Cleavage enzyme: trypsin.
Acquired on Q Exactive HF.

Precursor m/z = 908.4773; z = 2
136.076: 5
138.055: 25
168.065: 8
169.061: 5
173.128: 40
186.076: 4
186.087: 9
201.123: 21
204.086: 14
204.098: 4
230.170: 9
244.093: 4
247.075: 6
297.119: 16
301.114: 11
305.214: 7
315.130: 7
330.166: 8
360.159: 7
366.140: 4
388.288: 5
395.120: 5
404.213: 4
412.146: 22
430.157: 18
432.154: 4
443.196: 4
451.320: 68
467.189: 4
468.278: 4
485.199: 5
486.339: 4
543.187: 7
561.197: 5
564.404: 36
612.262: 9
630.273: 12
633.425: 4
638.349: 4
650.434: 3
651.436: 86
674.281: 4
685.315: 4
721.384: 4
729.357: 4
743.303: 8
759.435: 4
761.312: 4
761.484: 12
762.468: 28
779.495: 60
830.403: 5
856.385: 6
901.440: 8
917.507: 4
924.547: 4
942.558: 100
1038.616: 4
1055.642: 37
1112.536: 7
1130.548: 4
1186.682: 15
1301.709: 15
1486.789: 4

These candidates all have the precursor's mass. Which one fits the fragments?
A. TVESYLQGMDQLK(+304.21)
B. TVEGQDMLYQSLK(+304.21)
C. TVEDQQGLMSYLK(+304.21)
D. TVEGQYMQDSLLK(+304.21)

Best fit: B
Matches among the b and y ions: 5 for A, 13 for B, 5 for C and 6 for D.

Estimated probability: 0.99
Peak annotations: immonium Y (136.076), a2 (173.128), GQ internal (186.087), b2 (201.123), QD internal (244.093), DM internal (247.075), EGQ-H2O internal (297.119), GQD internal (301.114), tag ion (305.214), EGQ internal (315.130), b3 (330.166), DML internal (360.159), EGQD internal (430.157), GQDM internal (432.154), y1 (451.320), y2 (564.404), b6-H2O (612.262), b6 (630.273), y3-H2O (633.425), y3 (651.436), b7-H2O (743.303), b7 (761.312), y4-H2O (761.484), y4-NH3 (762.468), y4 (779.495), b8-H2O (856.385), y5-H2O (924.547), y5 (942.558), y6-NH3 (1038.616), y6 (1055.642), y7 (1186.682), y8 (1301.709), y10 (1486.789)